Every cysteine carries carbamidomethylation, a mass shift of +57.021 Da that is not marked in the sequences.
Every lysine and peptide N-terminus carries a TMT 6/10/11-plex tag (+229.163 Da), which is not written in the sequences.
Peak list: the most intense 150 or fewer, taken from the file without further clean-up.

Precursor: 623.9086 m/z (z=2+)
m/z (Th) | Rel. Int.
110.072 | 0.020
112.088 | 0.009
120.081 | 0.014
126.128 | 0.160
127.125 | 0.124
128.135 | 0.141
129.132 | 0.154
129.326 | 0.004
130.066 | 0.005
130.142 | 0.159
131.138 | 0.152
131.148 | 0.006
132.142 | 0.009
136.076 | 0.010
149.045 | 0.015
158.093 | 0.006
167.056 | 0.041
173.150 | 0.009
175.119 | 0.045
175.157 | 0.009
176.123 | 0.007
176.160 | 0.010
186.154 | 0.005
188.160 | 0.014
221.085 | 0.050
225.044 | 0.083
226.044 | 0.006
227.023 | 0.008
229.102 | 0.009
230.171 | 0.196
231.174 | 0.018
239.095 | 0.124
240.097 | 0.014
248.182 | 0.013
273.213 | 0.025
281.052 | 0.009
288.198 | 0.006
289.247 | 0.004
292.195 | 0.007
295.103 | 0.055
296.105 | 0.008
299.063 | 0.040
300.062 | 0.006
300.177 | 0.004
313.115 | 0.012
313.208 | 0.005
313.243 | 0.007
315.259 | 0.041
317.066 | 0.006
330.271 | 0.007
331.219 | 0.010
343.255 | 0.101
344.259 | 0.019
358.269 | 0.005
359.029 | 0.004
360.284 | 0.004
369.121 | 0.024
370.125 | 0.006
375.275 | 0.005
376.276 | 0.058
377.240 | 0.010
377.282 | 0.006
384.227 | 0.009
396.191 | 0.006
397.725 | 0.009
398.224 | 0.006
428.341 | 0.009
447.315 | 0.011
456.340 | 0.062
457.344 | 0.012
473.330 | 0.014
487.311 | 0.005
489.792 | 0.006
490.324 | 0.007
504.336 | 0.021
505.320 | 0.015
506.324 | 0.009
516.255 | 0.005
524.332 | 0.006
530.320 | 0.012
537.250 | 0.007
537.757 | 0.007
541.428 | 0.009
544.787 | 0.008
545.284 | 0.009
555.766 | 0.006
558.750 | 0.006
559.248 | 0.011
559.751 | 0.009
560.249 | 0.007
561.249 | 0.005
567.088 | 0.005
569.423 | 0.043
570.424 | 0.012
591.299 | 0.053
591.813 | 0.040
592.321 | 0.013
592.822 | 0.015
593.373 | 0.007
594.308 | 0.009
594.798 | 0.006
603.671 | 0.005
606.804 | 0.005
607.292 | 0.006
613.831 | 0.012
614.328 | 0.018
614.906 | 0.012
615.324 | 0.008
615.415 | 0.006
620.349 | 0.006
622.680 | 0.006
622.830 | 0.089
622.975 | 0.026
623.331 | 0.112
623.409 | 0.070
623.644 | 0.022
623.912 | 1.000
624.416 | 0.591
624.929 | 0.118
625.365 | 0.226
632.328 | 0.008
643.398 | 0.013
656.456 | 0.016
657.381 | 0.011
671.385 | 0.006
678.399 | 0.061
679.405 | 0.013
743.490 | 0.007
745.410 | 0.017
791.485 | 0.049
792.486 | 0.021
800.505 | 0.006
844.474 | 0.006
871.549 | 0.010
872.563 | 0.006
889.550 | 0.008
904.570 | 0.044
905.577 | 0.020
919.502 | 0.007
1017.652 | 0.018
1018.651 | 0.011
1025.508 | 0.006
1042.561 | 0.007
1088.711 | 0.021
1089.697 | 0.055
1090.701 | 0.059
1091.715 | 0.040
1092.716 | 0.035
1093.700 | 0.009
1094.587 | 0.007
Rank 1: LLLSSGAK
Conf.: 0.99
Other possibilities: nothing close
Modifications: only the fixed ones | Formula: C51[13C]8H105N11[15N]2O15 | Precursor mass error: -2.9 ppm | Bond coverage: 7 of 7 | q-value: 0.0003 | Protein's organism: Mus musculus | Residues the ladder does not order: none
Ion assignments: y1 = 376.276; y2 = 447.315; y3 = 504.336; y5 = 678.399; y6 = 791.485; y7 = 904.570; b1 = 343.255; b2 = 456.340; b3 = 569.423; b4 = 656.456; b5 = 743.490; b6 = 800.505; b7 = 871.549; y1-H2O = 358.269; y3-NH3 = 487.311; a1 = 315.259; a2 = 428.341; a3 = 541.428; precursor-H2O²⁺ = 614.906; precursor²⁺ = 623.912; cleaved tag = 230.171; tag reporter = 126.128; tag reporter = 127.125; tag reporter = 128.135; tag reporter = 129.132; tag reporter = 130.142; tag reporter = 131.138; tag reporter = 131.148; tag reporter M+1 = 132.142; cleaved tag M+1 = 231.174; b1 M+1 = 344.259; y1 M+1 = 377.282; b2 M+1 = 457.344; b3 M+1 = 570.424; precursor²⁺ M+1 = 624.416; y5 M+1 = 679.405; y6 M+1 = 792.486; y7 M+1 = 905.577

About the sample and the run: Sample origin: Mus musculus. Recorded for this sample: material: brain; tmt mix: wobbler and wild type; fraction: 12. Proteins were subjected to digestion with trypsin. Mass spectrometer used: Q Exactive.